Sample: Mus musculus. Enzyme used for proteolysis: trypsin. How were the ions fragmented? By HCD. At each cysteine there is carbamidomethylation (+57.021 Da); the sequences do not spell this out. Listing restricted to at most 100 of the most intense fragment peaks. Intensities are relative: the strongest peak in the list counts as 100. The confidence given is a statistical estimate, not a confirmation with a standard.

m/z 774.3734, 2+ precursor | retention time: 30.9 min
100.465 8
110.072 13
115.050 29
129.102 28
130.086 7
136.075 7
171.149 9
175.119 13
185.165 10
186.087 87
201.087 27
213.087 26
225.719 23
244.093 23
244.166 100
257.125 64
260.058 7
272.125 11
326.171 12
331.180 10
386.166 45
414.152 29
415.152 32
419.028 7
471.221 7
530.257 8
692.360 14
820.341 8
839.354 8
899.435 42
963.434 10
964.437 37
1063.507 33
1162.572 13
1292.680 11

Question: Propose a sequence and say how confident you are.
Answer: (carb)-AAAEVNQEYGLDPK
Est. probability: 0.85
Could also be: other, 0.15

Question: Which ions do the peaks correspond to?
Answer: 244.166 y2 | 692.360 y6 | 1063.507 y9 | 1162.572 y10 | 115.050 b1 | 186.087 b2 | 257.125 b3 | 386.166 b4 | 129.102 y1-H2O | 130.086 y1-NH3 | 839.354 b8-NH3 | 201.087 int. AE | 213.087 int. DP | 272.125 int. AAE | 326.171 int. LDP | 471.221 int. EVNQ | 136.075 Y immonium

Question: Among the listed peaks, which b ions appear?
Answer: b1, b2, b3 and b4.

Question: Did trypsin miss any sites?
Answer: The peptide contains none.